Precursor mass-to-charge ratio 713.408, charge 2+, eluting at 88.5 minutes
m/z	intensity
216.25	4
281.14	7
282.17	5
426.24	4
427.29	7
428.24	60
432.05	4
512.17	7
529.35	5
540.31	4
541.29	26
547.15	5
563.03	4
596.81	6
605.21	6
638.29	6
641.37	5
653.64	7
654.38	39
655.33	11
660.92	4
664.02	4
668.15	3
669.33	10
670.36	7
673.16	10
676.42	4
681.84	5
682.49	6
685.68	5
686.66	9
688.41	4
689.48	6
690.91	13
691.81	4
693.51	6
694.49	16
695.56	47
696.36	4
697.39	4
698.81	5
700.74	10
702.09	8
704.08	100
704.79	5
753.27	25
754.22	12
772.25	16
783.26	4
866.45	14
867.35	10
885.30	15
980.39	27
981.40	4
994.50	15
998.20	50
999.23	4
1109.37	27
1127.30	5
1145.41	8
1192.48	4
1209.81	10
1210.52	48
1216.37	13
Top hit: SQTDQLVLIFAGK[+6.0201] (99%)
Monoisotopic mass: 1424.7971 Da | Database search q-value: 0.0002 | Organism: Mus musculus | Observed mass: 1424.801 Da
Annotated peaks: y3+ at 281.14 | y4+ at 428.24 | b4+ at 432.05 | y5+ at 541.29 | y6+ at 654.38 | y6+ isotope at 655.33 | b6+ at 673.16 | precursor-H2O++ at 704.08 | y7+ at 753.27 | b7+ at 772.25 | y8+ at 866.45 | b8+ at 885.30 | b9-H2O+ at 980.39 | y9+ at 994.50 | b9+ at 998.20 | b9+ isotope at 999.23 | y10+ at 1109.37 | b10+ at 1145.41 | y11-H2O+ at 1192.48 | y11+ at 1210.52 | b11+ at 1216.37

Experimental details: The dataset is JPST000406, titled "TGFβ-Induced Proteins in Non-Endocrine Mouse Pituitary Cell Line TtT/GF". Biological source: Mus musculus. Digestion enzyme: trypsin. Measurements were performed with LTQ Orbitrap as the instrument. Fragments were measured at unit resolution, so match them within 0.5 m/z.